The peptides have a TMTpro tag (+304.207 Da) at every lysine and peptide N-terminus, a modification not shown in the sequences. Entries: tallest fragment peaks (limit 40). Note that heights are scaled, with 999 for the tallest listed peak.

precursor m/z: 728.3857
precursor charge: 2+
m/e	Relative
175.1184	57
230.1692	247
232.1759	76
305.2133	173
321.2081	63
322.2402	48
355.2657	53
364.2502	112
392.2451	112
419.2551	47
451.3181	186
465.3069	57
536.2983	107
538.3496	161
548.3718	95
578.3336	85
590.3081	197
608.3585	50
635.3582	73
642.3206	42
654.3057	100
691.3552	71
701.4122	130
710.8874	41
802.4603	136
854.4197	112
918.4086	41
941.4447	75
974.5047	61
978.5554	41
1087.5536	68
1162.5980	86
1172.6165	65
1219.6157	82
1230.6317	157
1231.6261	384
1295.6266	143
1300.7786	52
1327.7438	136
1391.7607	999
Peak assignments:
590.3081 → b3-CH4SO
451.3181 → y1
305.2133 → tag ion
538.3496 → y2
802.4603 → y4
701.4122 → y3
392.2451 → b1
854.4197 → b5-CH4SO
364.2502 → a1
654.3057 → b3
941.4447 → b6-CH4SO
691.3552 → b4-CH4SO
918.4086 → b5
Top candidate: SM(ox)DTYSK (almost certain)
Theoretical neutral mass: 1454.7572 Da
Error: -0.3 ppm
Bond coverage: 5 of 6
Measured neutral mass: 1454.757 Da

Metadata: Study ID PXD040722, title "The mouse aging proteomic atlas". Species: Mus musculus. Recorded for this sample: strain: C57BL/6J; genotype: wild type; mixed in run: ages 6, 15, 24 and 30 months. Protein digestion was performed with trypsin. Acquired on Orbitrap Fusion Lumos.